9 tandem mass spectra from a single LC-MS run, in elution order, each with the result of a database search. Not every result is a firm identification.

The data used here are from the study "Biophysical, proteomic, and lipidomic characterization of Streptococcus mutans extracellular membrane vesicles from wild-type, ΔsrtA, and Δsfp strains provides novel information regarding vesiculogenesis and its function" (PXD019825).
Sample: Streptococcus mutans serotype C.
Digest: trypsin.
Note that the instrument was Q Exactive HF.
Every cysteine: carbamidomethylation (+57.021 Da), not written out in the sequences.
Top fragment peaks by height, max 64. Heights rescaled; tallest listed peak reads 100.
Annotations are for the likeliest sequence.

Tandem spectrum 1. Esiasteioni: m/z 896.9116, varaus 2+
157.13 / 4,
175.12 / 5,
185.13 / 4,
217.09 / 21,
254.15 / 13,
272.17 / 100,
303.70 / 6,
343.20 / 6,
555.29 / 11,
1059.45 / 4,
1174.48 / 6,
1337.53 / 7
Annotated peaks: 157.13 (a2), 175.12 (y1), 185.13 (b2), 254.15 (b3-H2O), 272.17 (y2), 343.20 (internal ASLA), 555.29 (y5), 1059.45 (y9), 1174.48 (y10), 1337.53 (y11)
Hits:
1) LASLAYDDQCTPAN(+0.98)PR (prob. 90%)
Mods: deamidation on N14; Theoretical neutral mass: 1791.8098 Da; Intensity explained: 85%; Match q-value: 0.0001; Protein match: Aldehyde-alcohol dehydrogenase (adhE, A0AAX1K2M4); Organism: Streptococcus mutans

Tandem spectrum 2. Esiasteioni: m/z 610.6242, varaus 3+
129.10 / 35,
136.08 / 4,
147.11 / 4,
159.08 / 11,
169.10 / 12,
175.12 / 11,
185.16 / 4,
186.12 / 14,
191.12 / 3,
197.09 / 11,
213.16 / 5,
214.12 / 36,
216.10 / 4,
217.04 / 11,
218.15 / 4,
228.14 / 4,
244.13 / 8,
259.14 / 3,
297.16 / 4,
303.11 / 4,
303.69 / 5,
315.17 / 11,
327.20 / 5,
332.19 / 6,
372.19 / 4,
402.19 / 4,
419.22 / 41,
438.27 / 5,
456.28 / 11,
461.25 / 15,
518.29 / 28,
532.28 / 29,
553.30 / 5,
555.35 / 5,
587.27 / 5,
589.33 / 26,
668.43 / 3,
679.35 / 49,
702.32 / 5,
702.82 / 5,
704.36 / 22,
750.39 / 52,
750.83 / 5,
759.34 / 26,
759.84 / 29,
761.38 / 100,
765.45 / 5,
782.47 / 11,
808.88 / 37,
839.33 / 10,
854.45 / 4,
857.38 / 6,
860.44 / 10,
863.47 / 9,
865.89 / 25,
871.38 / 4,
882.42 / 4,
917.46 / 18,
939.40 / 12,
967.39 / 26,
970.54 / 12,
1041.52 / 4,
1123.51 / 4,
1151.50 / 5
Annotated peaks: 175.12 (y1), 186.12 (a2), 197.09 (b2-NH3), 214.12 (b2), 216.10 (internal NT), 259.14 (y2-NH3), 297.16 (internal VNT-H2O), 315.17 (internal VNT), 461.25 (y4), 532.28 (y5), 679.35 (y6), 702.32 (y12^2), 702.82 (y12^2 iso1), 750.39 (y7), 750.83 (y13-NH3^2), 759.34 (y13^2), 759.84 (y13^2 iso1), 808.88 (y14^2), 839.33 (b7), 857.38 (y15-NH3^2), 863.47 (y8), 865.89 (y15^2), 939.40 (a8), 967.39 (b8)
Hits:
1) VNVNTECQIAFANATR + a sodium ion in place of a proton (+21.982 Da) (site open) (prob. 90%)
Protein match: Fructose-bisphosphate aldolase (fba, Q9ZES7); Organism: Streptococcus mutans

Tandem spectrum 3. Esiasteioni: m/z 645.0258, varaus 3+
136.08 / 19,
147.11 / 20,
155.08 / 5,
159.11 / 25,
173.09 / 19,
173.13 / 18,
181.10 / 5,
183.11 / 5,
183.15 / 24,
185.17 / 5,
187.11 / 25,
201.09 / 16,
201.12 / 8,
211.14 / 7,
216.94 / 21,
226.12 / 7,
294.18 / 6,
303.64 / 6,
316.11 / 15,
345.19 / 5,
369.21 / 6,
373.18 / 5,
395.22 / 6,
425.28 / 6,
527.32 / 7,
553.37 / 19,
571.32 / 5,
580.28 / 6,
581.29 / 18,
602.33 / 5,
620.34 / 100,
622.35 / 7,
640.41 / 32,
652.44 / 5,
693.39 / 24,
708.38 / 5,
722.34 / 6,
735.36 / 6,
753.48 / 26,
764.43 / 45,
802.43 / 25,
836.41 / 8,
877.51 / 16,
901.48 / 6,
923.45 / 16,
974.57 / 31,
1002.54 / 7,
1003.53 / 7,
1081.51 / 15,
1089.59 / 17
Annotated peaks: 147.11 (y1), 173.13 (a2), 183.11 (b2-H2O), 201.12 (b2), 226.12 (internal PGA), 395.22 (y3), 425.28 (internal PTIL), 527.32 (b5), 602.33 (y6-H2O), 620.34 (y6), 640.41 (b6), 735.36 (y7), 753.48 (b7), 836.41 (y8), 923.45 (y9), 1081.51 (y11)
Hits:
1) TVKPTILVGTSTN(+0.98)PGAFTK (prob. 98%)
Mods: deamidation on N13; Theoretical neutral mass: 1932.0568 Da; Intensity explained: 38%; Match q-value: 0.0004; Protein match: Malolactic enzyme (IGS65_008360, A0AAX1K1Q5); Organism: Streptococcus mutans

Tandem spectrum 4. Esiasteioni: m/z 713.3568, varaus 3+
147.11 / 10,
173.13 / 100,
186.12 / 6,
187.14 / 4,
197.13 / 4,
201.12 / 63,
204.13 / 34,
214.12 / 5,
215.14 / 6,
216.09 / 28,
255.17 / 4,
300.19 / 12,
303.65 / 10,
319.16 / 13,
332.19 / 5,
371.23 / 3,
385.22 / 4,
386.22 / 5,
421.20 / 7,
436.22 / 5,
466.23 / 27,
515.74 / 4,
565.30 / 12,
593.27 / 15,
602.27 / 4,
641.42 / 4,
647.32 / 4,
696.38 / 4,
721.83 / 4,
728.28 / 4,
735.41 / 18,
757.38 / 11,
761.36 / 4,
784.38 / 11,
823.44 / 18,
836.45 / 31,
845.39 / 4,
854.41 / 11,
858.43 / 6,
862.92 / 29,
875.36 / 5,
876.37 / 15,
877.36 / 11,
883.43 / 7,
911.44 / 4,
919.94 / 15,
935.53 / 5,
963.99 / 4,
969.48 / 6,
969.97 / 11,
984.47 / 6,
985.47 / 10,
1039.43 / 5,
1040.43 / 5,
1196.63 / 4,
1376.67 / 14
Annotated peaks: none
Hits: unknown

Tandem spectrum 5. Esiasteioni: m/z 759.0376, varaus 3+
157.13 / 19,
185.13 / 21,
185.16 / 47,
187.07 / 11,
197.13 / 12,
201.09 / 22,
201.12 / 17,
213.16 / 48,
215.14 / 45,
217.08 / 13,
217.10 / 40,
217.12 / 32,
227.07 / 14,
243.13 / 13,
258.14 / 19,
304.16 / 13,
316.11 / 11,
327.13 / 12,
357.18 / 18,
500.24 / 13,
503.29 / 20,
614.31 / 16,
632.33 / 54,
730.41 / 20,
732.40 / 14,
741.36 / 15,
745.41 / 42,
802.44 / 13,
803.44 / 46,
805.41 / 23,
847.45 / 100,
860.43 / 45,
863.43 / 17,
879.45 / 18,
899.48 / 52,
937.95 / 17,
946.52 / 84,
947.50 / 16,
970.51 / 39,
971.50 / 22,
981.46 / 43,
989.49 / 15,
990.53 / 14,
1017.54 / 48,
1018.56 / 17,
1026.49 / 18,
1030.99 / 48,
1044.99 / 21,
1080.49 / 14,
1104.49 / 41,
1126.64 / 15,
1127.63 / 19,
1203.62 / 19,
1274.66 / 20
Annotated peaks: 243.13 (y4-H2O^2), 258.14 (y2-H2O), 316.11 (internal AED), 327.13 (b4-H2O), 357.18 (internal IEN), 503.29 (y4), 614.31 (y5-H2O), 632.33 (y5), 745.41 (y6), 860.43 (y7), 899.48 (b9), 970.51 (b10), 989.49 (y8), 1104.49 (y9)
Hits:
1) GAESVKVDLAAEDEDIENLEK with an M+1 precursor (prob. 90%)
Mods: none; Theoretical neutral mass: 2273.0911 Da; Intensity explained: 27%; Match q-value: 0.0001; Protein match: Flavodoxin (IGS65_001860, A0AAX1K3W4); Organism: Streptococcus mutans

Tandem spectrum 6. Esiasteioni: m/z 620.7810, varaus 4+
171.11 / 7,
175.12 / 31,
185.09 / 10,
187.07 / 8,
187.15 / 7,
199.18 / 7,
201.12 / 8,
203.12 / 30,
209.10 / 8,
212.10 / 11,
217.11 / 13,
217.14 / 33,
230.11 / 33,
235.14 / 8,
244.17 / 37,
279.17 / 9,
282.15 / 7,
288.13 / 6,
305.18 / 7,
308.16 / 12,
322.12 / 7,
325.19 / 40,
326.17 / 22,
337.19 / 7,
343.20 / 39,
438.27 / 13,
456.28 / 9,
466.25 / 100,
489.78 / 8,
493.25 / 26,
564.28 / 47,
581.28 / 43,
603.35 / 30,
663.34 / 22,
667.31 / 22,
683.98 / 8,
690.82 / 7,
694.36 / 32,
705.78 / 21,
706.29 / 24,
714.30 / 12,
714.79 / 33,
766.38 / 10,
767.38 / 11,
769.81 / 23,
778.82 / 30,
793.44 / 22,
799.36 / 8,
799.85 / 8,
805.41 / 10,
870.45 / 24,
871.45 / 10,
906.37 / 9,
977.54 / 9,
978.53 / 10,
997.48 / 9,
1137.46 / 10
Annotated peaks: 175.12 (y1), 187.07 (b2), 282.15 (b3-H2O), 466.25 (y4), 581.28 (y5), 683.98 (y18^3), 694.36 (y6), 705.78 (b13-H2O^2), 714.79 (b13^2), 769.81 (b14-H2O^2), 778.82 (b14^2), 793.44 (y7)
Hits:
1) EGLMTTIHAYTGDQMVLDGPHR and a calcium ion in place of two protons (+37.947 Da), position not fixed by the fragments (prob. 40%)

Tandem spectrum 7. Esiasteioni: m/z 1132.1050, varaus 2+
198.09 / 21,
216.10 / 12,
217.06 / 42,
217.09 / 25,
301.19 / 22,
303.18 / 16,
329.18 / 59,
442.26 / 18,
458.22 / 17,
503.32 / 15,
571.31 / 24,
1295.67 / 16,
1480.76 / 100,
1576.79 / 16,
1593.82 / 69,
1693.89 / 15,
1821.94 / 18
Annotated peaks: 198.09 (b3-H2O), 216.10 (b3), 301.19 (a4), 329.18 (b4), 442.26 (b5), 503.32 (y4), 571.31 (b6), 1480.76 (y13), 1821.94 (y16)
Hits:
1) ASGLIEVIGE(+14.02)AVDTDYLKEVK (prob. 15%)
2) ASGLIEVIGEAVD(+14.02)TDYLKEVK (prob. 10%)
3) ASGLIEVIGEAVDTD(+14.02)YLKEVK (prob. 10%)
The doubt is over which residue is modified.

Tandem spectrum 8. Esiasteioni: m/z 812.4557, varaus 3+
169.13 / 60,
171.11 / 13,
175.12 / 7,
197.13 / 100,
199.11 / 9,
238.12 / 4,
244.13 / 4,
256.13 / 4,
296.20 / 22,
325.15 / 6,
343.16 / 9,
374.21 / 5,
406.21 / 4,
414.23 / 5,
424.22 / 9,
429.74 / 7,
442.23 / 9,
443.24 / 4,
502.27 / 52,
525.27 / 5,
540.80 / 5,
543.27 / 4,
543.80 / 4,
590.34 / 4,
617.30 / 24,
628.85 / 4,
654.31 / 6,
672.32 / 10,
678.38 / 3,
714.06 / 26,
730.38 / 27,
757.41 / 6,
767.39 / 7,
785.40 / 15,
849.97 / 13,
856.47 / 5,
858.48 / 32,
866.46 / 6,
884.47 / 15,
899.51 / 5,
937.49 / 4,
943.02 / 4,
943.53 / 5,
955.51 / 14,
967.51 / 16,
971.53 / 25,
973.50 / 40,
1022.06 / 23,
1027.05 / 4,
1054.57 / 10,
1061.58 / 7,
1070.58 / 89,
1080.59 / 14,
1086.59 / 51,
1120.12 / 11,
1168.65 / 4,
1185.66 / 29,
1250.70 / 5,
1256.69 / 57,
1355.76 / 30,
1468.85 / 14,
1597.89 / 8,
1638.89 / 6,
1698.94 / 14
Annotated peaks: none
Hits: no confident match

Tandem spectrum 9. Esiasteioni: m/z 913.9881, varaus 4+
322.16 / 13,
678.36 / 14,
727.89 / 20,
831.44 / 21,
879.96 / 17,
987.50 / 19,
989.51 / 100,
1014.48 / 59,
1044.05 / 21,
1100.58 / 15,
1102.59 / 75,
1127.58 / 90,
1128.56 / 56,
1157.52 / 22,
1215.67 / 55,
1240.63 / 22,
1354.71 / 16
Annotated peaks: 831.44 (y7), 987.50 (y18^2), 989.51 (y9), 1014.48 (b9), 1044.05 (y19^2), 1100.58 (y20^2), 1102.59 (y10), 1127.58 (b10), 1215.67 (y11), 1240.63 (b11), 1354.71 (b12)
Hits:
1) ALSLRDNDELINVLLTN(+0.98)GQEDIIIGTHLGYSVR (prob. 70%)
2) ALSLRDNDELINVLLTNGQ(+0.98)EDIIIGTHLGYSVR (prob. 20%)
The doubt is over which residue is modified.
Protein match: DNA gyrase subunit A (gyrA, A0A0D6A8N6); Organism: Streptococcus mutans